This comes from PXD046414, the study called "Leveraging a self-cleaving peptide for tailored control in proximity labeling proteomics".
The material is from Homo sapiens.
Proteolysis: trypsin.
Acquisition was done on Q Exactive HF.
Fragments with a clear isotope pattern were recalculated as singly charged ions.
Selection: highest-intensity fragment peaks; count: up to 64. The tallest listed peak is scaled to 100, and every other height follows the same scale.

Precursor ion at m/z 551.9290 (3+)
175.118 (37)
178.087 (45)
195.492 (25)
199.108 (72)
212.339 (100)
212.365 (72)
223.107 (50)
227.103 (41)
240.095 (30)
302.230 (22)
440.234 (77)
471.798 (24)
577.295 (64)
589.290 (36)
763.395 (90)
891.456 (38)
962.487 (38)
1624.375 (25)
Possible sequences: {"YSPESQAQSVHHQR": "99%"}
PTMs: none; Chemical formula: C69H104N24O24; Theoretical neutral mass: 1652.7655 Da; Intensity explained: 61%; Bond coverage: 7 of 13; Protein's organism: Homo sapiens; Measured neutral mass: 1652.765 Da
Marked peaks:
175.118	y1
440.234	y3
577.295	y4
763.395	y6
891.456	y7
962.487	y8
589.290	y10++
223.107	a2
199.108	internal PE-CO
227.103	internal PE